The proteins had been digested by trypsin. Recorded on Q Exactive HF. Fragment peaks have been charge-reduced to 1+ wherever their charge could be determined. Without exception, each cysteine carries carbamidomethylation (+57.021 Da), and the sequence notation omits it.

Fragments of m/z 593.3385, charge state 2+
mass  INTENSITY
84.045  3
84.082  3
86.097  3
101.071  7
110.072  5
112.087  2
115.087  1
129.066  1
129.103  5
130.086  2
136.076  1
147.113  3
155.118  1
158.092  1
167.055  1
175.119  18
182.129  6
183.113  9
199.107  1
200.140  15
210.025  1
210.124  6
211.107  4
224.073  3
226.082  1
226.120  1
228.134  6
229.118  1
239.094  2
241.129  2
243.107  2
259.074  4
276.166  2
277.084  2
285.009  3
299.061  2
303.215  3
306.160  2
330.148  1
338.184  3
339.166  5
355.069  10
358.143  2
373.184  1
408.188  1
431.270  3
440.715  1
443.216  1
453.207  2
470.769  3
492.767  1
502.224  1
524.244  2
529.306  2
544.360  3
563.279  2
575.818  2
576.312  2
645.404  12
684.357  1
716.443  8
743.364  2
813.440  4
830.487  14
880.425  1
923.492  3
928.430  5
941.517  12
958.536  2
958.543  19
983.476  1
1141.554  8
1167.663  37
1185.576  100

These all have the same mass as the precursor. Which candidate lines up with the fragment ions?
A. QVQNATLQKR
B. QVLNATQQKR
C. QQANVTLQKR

A fits best. Series b and y, matched ions: 10 for A, 6 for B and 6 for C.

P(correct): 99%
Fragment assignments: Imm-Q-NH3 = 84.045 | Imm-K-NH3 = 84.082 | Imm-L/I = 86.097 | a1 = 101.071 | Imm-R-NH3 = 112.087 | y1-NH3 = 158.092 | y1 = 175.119 | a2 = 200.140 | b2-H2O = 210.124 | b2-NH3 = 211.107 | b2 = 228.134 | y2 = 303.215 | b3-H2O = 338.184 | b3-NH3 = 339.166 | y3 = 431.270 | b4-NH3 = 453.207 | y8-H2O²⁺ = 470.769 | b5-NH3 = 524.244 | y9²⁺ = 529.306 | y4 = 544.360 | y5 = 645.404 | y6 = 716.443 | y7 = 830.487 | y8-NH3 = 941.517 | y8 = 958.543